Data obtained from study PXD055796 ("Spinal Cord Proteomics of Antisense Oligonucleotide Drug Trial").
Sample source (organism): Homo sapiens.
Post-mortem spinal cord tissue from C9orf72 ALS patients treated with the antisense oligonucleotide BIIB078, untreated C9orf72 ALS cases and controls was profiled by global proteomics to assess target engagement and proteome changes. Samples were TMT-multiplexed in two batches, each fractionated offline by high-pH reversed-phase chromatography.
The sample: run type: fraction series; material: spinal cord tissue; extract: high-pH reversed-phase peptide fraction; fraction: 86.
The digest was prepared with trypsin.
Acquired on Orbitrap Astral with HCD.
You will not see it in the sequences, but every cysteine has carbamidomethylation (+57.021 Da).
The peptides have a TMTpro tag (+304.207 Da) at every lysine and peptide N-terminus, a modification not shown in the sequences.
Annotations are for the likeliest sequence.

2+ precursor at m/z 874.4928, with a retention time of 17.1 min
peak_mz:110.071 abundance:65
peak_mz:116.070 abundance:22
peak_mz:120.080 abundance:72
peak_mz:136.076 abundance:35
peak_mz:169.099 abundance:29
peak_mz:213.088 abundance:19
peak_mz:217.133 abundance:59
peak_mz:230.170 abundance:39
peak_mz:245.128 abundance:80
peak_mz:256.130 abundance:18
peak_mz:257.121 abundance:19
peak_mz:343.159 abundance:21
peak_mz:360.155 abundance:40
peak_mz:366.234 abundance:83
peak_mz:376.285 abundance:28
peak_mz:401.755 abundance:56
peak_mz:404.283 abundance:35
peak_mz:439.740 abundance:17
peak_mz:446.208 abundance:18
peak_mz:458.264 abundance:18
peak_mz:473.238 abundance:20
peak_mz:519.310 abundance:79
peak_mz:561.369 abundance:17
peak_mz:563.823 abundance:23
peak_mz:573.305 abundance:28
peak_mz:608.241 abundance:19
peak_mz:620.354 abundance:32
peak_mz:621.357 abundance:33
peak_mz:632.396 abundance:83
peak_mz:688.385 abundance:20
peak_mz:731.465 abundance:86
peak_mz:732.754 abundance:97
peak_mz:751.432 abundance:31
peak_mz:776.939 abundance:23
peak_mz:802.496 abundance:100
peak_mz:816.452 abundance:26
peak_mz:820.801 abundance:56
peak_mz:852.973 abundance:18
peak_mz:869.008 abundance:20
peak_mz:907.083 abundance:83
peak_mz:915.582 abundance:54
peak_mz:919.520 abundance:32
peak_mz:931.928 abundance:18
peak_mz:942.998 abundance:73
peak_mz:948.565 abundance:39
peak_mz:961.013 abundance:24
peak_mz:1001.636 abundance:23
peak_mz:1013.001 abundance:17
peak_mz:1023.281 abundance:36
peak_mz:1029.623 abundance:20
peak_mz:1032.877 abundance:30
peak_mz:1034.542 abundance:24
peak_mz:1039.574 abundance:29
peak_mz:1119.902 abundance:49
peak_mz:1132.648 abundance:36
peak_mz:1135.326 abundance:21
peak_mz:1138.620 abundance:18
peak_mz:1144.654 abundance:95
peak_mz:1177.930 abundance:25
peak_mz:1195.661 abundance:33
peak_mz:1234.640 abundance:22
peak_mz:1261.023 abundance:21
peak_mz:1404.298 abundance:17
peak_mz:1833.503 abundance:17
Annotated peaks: [(404.283, "b1 +V"), (519.310, "b2 +D"), (632.396, "b3 +I"), (731.465, "b4 +V"), (802.496, "b5 +A"), (915.582, "b6 +I"), (1029.623, "b7 +N"), (1144.654, "b8 +D"), (376.285, "a1"), (1001.636, "a7"), (343.159, "internal IND"), (360.155, "internal DPF"), (473.238, "internal DPFI"), (120.080, "immonium F")]
Peptide matches:
* VDIVAINDPFIDL | 99%
Mods: only the fixed ones | Chemical formula: C75[13C]7H131N15[15N]2O24 | Calculated monoisotopic mass: 1746.9728 Da | Error: -1.0 ppm | Intensity explained: 31% | Bond coverage: 8 of 12 | Protein: Glyceraldehyde-3-phosphate dehydrogenase (GAPDH, P04406) | Neutral mass: 1746.971 Da